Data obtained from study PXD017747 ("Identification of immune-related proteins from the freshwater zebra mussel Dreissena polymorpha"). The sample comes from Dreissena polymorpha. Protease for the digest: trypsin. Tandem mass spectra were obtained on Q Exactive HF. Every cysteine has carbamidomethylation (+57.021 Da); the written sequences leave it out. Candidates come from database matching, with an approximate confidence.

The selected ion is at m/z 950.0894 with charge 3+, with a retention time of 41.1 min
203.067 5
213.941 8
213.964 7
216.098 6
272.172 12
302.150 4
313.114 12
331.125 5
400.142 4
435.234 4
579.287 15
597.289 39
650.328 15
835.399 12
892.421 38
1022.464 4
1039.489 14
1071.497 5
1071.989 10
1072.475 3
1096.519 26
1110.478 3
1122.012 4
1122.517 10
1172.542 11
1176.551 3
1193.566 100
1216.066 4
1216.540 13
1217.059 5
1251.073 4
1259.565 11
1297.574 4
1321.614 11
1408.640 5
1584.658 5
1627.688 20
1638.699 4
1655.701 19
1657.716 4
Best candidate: DSQSSTTGYRDNQSGAPGFGGQAGSYPR [high]
Modified residues: none
Molecular formula: C117H174N38O46
Explained intensity: 90%
Backbone bonds with an ion: 18 of 27
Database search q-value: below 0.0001
Protein match: Uncharacterized protein (DPMN_117003, A0A9D4KP16)
Position in protein: 372-399
Order not shown by the fragments: D1-S2, G8-Q13, G21-Q22, G24-S25, P27-R28
Interpreted peaks: y2 = 272.172 | y3 = 435.234 | y5 = 579.287 | y6 = 650.328 | y8 = 835.399 | y9 = 892.421 | y10 = 1039.489 | y11 = 1096.519 | y12 = 1193.566 | y12^2 = 597.289 | y14 = 1321.614 | y15 = 1408.640 | y21^2 = 1071.497 | y22^2 = 1122.012 | y23^2 = 1172.542 | y24^2 = 1216.066 | y25^2 = 1259.565 | b2 = 203.067 | b3 = 331.125 | b15 = 1584.658 | b16 = 1655.701 | y10-NH3 = 1022.464 | y12-NH3 = 1176.551 | y25-NH3^2 = 1251.073 | b3-H2O = 313.114 | b4-H2O = 400.142 | a16 = 1627.688 | int. SQ = 216.098 | int. PGF = 302.150 | y21^2 13C = 1071.989 | y22^2 13C = 1122.517